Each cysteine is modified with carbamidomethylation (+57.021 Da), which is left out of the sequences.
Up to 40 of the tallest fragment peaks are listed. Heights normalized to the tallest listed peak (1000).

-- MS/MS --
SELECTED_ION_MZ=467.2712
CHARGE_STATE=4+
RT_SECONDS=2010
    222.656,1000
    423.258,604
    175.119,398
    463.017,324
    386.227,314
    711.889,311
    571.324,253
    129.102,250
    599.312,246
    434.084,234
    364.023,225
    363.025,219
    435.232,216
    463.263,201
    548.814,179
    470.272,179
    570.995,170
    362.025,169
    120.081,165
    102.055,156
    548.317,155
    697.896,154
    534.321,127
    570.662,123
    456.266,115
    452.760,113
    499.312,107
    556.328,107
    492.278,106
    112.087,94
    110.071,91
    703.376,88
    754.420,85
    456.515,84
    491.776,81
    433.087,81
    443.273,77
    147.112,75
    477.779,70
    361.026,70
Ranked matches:
  RALEENRLIPTELRR: 99%
Modified residues: none; Calculated monoisotopic mass: 1865.0595 Da; Precursor error: -2.1 ppm; Intensity explained: 65%; Cleavages seen: 8 of 14; Organism: Homo sapiens; Observed mass: 1865.056 Da; Order not fixed by the main ion series: A2-E4, N6-R7, P10-E12, L13-R14
Explained peaks:
175.119,y1
222.656,y3^2
386.227,y6^2
499.312,y8^2
423.258,y10^3
570.662,y14^3
470.272,b4
599.312,b5
435.232,b7^2
491.776,b8^2
548.317,b9^2
711.889,b12^2
754.420,y6-17
703.376,b12-17^2
571.324,a5
463.017,p-17^4
102.055,imm E
112.087,imm R-17
548.814,b9^2 13C
570.995,y14^3 13C

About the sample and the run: Sample source (organism): Homo sapiens. The protease used was trypsin. Instrument: Orbitrap Exploris 240; fragmentation: HCD.